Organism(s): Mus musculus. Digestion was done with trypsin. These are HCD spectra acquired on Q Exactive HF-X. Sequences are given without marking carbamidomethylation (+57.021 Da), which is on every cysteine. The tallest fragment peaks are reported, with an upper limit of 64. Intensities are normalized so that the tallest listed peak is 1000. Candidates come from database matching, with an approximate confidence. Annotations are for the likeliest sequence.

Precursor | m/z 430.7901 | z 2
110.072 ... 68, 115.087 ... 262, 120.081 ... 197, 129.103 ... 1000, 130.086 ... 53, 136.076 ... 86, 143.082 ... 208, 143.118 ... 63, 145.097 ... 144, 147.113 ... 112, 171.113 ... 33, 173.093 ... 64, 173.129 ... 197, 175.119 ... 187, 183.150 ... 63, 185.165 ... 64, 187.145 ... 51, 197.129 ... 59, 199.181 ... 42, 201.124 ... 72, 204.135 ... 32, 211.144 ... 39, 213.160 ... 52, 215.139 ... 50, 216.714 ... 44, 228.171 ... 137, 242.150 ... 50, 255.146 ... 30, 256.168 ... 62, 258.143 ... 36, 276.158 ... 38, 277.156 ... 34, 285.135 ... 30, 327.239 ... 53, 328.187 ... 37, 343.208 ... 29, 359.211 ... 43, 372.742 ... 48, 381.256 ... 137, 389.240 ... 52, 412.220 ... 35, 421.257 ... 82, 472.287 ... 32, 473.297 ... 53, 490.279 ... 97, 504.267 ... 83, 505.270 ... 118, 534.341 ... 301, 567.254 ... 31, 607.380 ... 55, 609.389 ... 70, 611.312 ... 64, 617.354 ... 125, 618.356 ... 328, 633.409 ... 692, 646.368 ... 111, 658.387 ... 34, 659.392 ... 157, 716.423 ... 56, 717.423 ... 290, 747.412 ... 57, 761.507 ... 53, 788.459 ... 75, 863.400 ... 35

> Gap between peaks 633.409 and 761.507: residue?
The spacing of 128.098 matches lysine (K), whose residue mass is 128.095.

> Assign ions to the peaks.
175.119 is y(1) +R, 421.257 is y(3) +FV, 534.341 is y(4) +L, 633.409 is y(5) +V, 761.507 is y(6) +K, 381.256 is y(6)++, 228.171 is b(2) +VK, 327.239 is b(3) +V, 372.742 is y(6)-NH3++, 211.144 is b(2)-NH3, 120.081 is Imm-F

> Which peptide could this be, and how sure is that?
  VKVLFVR [99%]
Further peaks fit a co-eluting peptide: AAVLDLEK (2+, m/z 429.75): 143.082 is b(2), 147.113 is y(1), 242.150 is b(3), 276.158 is y(2), 389.240 is y(3), 504.267 is y(4), 617.354 is y(5), 716.423 is y(6)